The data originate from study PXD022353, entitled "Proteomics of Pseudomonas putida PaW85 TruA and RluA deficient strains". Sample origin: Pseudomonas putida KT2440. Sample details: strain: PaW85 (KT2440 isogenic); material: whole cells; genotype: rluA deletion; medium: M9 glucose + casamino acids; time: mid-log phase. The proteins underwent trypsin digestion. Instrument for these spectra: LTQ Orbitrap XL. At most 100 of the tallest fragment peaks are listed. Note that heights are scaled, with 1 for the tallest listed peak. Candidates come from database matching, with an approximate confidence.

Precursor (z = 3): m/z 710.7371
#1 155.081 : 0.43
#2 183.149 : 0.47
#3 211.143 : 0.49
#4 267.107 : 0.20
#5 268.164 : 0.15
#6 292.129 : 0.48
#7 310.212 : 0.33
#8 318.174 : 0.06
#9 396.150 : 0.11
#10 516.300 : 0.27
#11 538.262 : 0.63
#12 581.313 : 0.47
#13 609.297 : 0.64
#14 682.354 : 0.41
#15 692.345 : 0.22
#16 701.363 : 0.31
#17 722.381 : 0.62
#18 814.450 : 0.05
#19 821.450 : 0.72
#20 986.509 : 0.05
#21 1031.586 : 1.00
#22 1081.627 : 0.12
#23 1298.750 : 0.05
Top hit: YQVAGLSLPGLPIVLAGYNGK (probable)
Modifications: none
Chemical formula: C100H160N24O27
Bond coverage: 8 of 20
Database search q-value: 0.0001
Protein match: Acyl-homoserine lactone acylase QuiP (quiP, Q88NU6)
Observed mass: 2129.189 Da
Residues whose order the peaks leave open: Y1-Q2, V3-L8, P9-L11, P12-I13, G17-Y18, N19-K21
Assignments: 318.174 y(3), 538.262 y(5), 609.297 y(6), 722.381 y(7), 821.450 y(8), 1031.586 y(10), 516.300 y(10)²⁺, 1298.750 y(13), 292.129 b(2), 701.363 b(7)-H2O, 814.450 b(8)-H2O, 155.081 int PG, 183.149 int LP-CO, 211.143 int LP, 268.164 int LPG, 310.212 int PIV